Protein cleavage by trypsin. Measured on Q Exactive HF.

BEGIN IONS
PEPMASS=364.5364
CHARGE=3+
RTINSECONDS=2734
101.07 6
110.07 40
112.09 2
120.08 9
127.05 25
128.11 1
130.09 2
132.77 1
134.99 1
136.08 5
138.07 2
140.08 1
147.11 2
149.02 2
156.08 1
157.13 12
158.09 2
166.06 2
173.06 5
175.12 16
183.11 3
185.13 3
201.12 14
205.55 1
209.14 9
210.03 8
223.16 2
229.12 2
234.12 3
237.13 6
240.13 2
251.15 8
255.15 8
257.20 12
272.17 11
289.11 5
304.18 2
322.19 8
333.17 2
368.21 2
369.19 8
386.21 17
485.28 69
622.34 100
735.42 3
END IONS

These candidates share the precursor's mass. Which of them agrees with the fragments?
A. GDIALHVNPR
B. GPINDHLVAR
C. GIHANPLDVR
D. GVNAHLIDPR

Answer A: GDIALHVNPR. Compare the matched b and y ions: 8 for A, 1 for B, 1 for C and 2 for D.

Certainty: confident, 99%
Fragment ions:
ion	m/z
immonium H	110.07
immonium R-NH3	112.09
internal IA-CO	157.13
y1-NH3	158.09
b2	173.06
y1	175.12
internal IA	185.13
internal DI-CO	201.12
internal HV-CO	209.14
internal LH-CO	223.16
internal DI	229.12
internal HV	237.13
internal LH	251.15
y2-NH3	255.15
y2	272.17
internal ALH	322.19
y6++	368.21
y3-NH3	369.19
y3	386.21
y4	485.28
y5	622.34
y6	735.42